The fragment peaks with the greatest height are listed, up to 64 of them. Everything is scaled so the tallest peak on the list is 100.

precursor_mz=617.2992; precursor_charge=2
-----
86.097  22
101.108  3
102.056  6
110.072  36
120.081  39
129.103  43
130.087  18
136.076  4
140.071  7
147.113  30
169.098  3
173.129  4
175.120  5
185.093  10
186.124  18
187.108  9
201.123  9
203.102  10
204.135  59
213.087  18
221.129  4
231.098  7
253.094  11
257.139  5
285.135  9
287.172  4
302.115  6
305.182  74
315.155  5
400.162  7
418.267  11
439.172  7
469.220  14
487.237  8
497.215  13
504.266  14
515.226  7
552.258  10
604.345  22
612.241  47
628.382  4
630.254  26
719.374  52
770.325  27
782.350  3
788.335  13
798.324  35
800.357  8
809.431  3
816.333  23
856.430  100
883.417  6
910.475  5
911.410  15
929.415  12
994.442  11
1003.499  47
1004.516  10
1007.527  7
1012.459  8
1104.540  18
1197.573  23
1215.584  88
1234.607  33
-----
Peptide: ETFHDWITGK
Probability correct: 0.99
Alternatives: none in contention
Mods: none | Calculated monoisotopic mass: 1232.5826 Da | Precursor error: +1.0 ppm | Bonds covered: 9 of 9 | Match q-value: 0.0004 | Protein: Dihydropteridine reductase (QDPR, P09417) | Protein positions: 210-219 | Measured neutral mass: 1232.584 Da | Residues the ladder does not order: none
What each peak is: [(86.097, "L/I immonium"), (101.108, "K immonium"), (102.056, "a1"), (110.072, "H immonium"), (120.081, "F immonium"), (129.103, "y1-H2O"), (130.087, "y1-NH3"), (147.113, "y1"), (186.124, "y2-H2O"), (187.108, "y2-NH3"), (203.102, "a2"), (204.135, "y2"), (213.087, "b2-H2O"), (231.098, "b2"), (253.094, "int(HD)"), (257.139, "int(FH-CO)"), (285.135, "int(FH)"), (287.172, "y3-H2O"), (302.115, "int(DW)"), (305.182, "y3"), (400.162, "int(FHD)"), (418.267, "y4"), (439.172, "int(HDW)"), (497.215, "b4-H2O"), (515.226, "b4"), (552.258, "int(HDWI)"), (604.345, "y5"), (612.241, "b5-H2O"), (630.254, "b5"), (719.374, "y6"), (788.335, "a6"), (798.324, "b6-H2O"), (816.333, "b6"), (856.430, "y7"), (911.410, "b7-H2O"), (929.415, "b7"), (1003.499, "y8"), (1012.459, "b8-H2O"), (1104.540, "y9")]

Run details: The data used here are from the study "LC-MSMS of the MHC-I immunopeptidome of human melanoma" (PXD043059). The analysed material came from Homo sapiens. Recorded for this sample: extract: MHC class I immunoprecipitated peptides. Digestion protocol: none (no protease). Measured on orbitrap.